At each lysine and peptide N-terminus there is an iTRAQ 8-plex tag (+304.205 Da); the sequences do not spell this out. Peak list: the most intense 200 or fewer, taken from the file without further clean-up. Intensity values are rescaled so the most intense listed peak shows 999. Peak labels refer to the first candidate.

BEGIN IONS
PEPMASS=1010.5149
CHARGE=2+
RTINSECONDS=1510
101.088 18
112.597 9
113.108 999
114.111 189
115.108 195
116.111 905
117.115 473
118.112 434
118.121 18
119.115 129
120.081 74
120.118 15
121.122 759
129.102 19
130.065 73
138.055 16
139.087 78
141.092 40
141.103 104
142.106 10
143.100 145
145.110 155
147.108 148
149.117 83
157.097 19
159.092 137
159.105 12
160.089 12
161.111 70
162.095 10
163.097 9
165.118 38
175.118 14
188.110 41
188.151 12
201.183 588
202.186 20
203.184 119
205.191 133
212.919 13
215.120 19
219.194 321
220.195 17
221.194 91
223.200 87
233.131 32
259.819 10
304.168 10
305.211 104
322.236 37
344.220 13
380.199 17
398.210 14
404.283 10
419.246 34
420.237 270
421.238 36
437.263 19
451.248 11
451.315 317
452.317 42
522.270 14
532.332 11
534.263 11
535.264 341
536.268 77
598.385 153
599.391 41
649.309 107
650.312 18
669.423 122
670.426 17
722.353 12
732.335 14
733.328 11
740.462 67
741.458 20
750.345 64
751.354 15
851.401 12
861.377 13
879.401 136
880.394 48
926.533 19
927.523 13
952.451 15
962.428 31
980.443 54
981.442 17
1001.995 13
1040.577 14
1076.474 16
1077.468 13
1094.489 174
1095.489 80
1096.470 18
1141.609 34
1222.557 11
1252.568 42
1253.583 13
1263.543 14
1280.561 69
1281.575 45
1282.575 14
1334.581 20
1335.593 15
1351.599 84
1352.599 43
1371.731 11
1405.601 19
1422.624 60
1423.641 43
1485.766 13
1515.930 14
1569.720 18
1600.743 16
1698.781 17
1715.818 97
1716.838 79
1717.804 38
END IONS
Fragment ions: 451.315 y1 +K, 598.385 y2 +F, 669.423 y3 +A, 740.462 y4 +A, 926.533 y5 +W, 1040.577 y6 +N, 1141.609 y7 +T, 1371.731 y9 +TE, 1485.766 y10 +N, 420.237 b1 +D, 535.264 b2 +D, 649.309 b3 +N, 750.345 b4 +T, 879.401 b5 +E, 980.443 b6 +T, 1094.489 b7 +N, 1280.561 b8 +W, 1351.599 b9 +A, 1422.624 b10 +A, 1569.720 b11 +F, 732.335 b4-H2O, 733.328 b4-NH3, 861.377 b5-H2O, 962.428 b6-H2O, 1076.474 b7-H2O, 1263.543 b8-NH3, 1334.581 b9-NH3, 1405.601 b10-NH3, 851.401 a5, 952.451 a6, 1252.568 a8, 1001.995 prec-NH3²⁺, 159.092 imm W, 305.211 cleaved tag, 113.108 tag reporter, 114.111 tag reporter, 115.108 tag reporter, 116.111 tag reporter, 117.115 tag reporter, 118.112 tag reporter, 118.121 tag reporter, 119.115 tag reporter, 120.118 tag reporter, 121.122 tag reporter, 421.238 b1 13C, 452.317 y1 13C, 536.268 b2 13C, 599.391 y2 13C, 650.312 b3 13C, 670.426 y3 13C, 741.458 y4 13C, 751.354 b4 13C, 981.442 b6 13C, 1077.468 b7-H2O 13C, 1095.489 b7 13C, 1253.583 a8 13C, 1281.575 b8 13C, 1282.575 b8 13C2, 1335.593 b9-NH3 13C, 1352.599 b9 13C
Putative peptide: DDNTETNWAAFK (prob. 99%)
PTMs: only the fixed ones | Elemental formula: C75[13C]14H134N22[15N]2O29 | Monoisotopic mass: 2019.0159 Da | Mass error: -0.3 ppm | Bonds covered: 11 of 11 | Source protein: Coactosin-like protein (A0A3Q1G764) | Observed mass: 2019.015 Da | Order taken from the database: none

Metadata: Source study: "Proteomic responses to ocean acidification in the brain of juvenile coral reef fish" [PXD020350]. Sample organism: Acanthochromis polyacanthus. Conditions of this sample: material: whole brain; time: juvenile, 5 weeks old; extract: protein, tryptic peptides, SCX fractionated; mixed channels: control and elevated CO2 (short-term, long-term, inter-generational) for sensitive and tolerant parental phenotypes. The peptides result from digestion with trypsin. These spectra were measured on Q Exactive HF.